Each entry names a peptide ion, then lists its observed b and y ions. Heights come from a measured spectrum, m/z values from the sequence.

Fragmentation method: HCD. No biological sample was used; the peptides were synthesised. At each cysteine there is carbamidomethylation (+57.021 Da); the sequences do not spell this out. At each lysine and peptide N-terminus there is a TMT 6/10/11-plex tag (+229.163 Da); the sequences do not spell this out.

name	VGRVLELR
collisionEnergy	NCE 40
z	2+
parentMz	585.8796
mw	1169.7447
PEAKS
175.119,0.960 (y1)
288.203,1.000 (y2)
329.239,0.180 (b1)
377.760,0.030 (b5 2+)
386.260,0.060 (b2)
417.246,0.030 (y3)
421.764,0.030 (y7 2+)
442.282,0.120 (b6 2+)
498.824,0.040 (b7 2+)
530.330,0.050 (y4)
542.361,0.130 (b3)
629.398,0.100 (y5)
641.430,0.030 (b4)
754.514,0.050 (b5)
785.499,0.020 (y6)
842.521,0.030 (y7)
883.556,0.310 (b6)

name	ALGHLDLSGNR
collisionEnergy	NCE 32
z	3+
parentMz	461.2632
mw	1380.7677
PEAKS
175.119,0.080 (y1)
301.207,0.050 (b1)
304.690,0.760 (b4 2+)
346.183,0.090 (y3)
361.232,0.080 (b5 2+)
414.291,0.100 (b2)
418.745,0.760 (b6 2+)
433.215,0.370 (y4)
456.238,0.050 (y8 2+)
471.313,1.000 (b3)
475.287,0.050 (b7 2+)
484.749,0.010 (y9 2+)
518.803,0.020 (b8 2+)
541.291,0.010 (y10 2+)
546.299,0.520 (y5)
604.335,0.010 (b10 2+)
608.372,0.420 (b4)
661.326,0.860 (y6)
774.410,0.350 (y7)
836.483,0.020 (b6)

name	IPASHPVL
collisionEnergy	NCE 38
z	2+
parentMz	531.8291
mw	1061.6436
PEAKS
231.170,0.160 (y2)
328.223,0.430 (y3)
343.254,0.830 (b1)
368.221,0.590 (b5 2+)
416.748,0.090 (b6 2+)
440.307,0.040 (b2)
465.282,0.010 (y4)
466.282,0.110 (b7 2+)
511.344,0.210 (b3)
598.376,1.000 (b4)
720.404,0.040 (y7)
735.435,0.530 (b5)

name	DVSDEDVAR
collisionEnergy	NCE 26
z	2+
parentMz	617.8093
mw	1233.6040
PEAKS
175.119,0.200 (y1)
345.224,1.000 (y3)
589.294,0.600 (y5)
646.325,0.800 (b4)
890.394,1.000 (b6)

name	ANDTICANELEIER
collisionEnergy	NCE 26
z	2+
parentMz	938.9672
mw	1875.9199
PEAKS
175.119,0.400 (y1)
301.207,0.200 (b1)
530.277,1.000 (b3)
744.409,0.200 (b5)
1347.657,0.400 (y11)

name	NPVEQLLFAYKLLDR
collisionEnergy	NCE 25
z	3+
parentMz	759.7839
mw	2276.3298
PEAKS
175.119,0.600 (y1)
344.213,0.200 (b1)
967.569,0.400 (y14 2+)
1052.116,1.000 (b14 2+)